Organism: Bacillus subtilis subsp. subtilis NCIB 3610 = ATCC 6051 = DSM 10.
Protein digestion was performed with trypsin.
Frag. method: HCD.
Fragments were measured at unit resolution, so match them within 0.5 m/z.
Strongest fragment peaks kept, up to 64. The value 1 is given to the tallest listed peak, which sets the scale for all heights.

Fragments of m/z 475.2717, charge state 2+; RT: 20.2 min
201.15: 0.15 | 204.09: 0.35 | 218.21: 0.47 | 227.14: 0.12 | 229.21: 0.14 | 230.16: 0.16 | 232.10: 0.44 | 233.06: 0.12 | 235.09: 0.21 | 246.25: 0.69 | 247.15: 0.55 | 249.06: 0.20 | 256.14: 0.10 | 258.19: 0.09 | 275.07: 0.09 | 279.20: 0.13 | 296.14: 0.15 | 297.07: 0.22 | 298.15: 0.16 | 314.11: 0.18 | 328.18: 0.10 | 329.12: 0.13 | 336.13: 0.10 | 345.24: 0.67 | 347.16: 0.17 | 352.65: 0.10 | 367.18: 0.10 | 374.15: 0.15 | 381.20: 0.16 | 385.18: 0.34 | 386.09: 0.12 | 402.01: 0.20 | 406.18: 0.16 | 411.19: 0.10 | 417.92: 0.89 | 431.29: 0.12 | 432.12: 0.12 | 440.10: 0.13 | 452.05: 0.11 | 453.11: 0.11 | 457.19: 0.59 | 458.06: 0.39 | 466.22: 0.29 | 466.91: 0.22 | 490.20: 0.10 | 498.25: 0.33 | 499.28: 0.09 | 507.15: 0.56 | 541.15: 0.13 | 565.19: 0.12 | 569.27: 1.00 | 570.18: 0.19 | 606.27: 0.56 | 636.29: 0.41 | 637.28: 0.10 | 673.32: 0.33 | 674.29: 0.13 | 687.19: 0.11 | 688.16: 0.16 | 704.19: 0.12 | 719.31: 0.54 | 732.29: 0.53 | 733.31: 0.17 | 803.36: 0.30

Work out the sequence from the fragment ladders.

At charge 2+, a precursor m/z of 475.2717 gives a neutral mass of 948.529 Da.

We read the y series from the C-terminus, starting from water plus a proton (19.018):
y2 218.21: +199.19 = a gap that may be A + K/Q (this step gives no order)
y3 381.20: +162.99 = Y
y4 452.05: +70.85 = A
y5 565.19: +113.14 = L/I
y6 636.29: +71.10 = A
Interval from the last y ion to the full peptide (MH+): 313.25 = an unresolved gap

We read the b series from the N-terminus, starting from a proton (1.007):
b(n) 314.11: +313.10 = an unresolved gap
b(n) 385.18: +71.07 = A
b(n) 498.25: +113.07 = L/I
b(n) 569.27: +71.02 = A
b(n) 732.29: +163.02 = Y
b(n) 803.36: +71.07 = A
Beyond the last b ion, up to the whole peptide (MH+, less water): 128.17 = K/Q

Combined: {313.10}ALAYA(K/Q). These steps give only the mass of each gap. L is written for L/I.

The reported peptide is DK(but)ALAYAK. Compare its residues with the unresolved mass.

The gap of 313.10 is DK(but), calculated 313.164.
Total: 948.528 Da calculated, 948.529 Da from the precursor.

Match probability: 90%
Annotation:
569.27	b5
417.92	y7++
732.29	b6
218.21	y2
636.29	y6
385.18	b3
498.25	b4
803.36	b7
466.22	prec-H2O++
297.07	b2-NH3
570.18	b5 13C
314.11	b2
733.31	b6 13C
381.20	y3
296.14	b2-H2O
565.19	y5
386.09	b3 13C
452.05	y4
637.28	y6 13C
367.18	b3-H2O
499.28	b4 13C